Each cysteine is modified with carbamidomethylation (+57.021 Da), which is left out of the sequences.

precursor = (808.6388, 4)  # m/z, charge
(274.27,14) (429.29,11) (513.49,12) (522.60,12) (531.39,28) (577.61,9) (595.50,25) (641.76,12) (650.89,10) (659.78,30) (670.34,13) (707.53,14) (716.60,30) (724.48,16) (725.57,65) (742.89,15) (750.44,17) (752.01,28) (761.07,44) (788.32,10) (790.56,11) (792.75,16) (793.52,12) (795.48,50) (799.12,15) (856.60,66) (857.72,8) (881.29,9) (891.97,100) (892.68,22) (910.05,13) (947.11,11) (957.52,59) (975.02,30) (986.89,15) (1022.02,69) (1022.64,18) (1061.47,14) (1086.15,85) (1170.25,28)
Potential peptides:
  DVMQNHLLQM[+15.9949]LCLVAMEKPASTNSDDVR (0.55)
  DVM[+15.9949]QNHLLQMLCLVAMEKPASTNSDDVR (0.35)
Positional isomers that this scan does not fully resolve.
From protein: Glucose-6-phosphate 1-dehydrogenase (G6PD, P11413)
Protein's organism: Homo sapiens
Neutral mass: 3230.526 Da
Ion assignments, assuming the first: 274.27 = y2 | 1061.47 = y10 | 595.50 = y11 2+ | 659.78 = y12 2+ | 761.07 = y14 2+ | 947.11 = y17 2+ | 799.12 = y21 3+ | 670.34 = b11 2+ | 750.44 = b12 2+ | 856.60 = b14 2+ | 891.97 = b15 2+ | 957.52 = b16 2+ | 1022.02 = b17 2+ | 1086.15 = b18 2+ | 724.48 = b18 3+ | 1170.25 = b20 2+ | 881.29 = b23 3+ | 986.89 = b26 3+ | 788.32 = y7-H2O | 752.01 = y14-H2O 2+ | 531.39 = y10 2+ or b9-H2O 2+ | 725.57 = y13 2+ or b6

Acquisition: Source organism: Homo sapiens. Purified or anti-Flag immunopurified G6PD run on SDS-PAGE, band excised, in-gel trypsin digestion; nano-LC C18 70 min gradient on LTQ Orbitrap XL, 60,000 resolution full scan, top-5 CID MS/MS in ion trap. The sample: strain: HEK293T; material: Flag-immunopurified G6PD from cells; genotype: wild-type G6PD; extract: in-gel trypsin digest of G6PD band. Cleaved with trypsin. Fragment ions were generated by CID. Fragment tolerance: 0.5 m/z.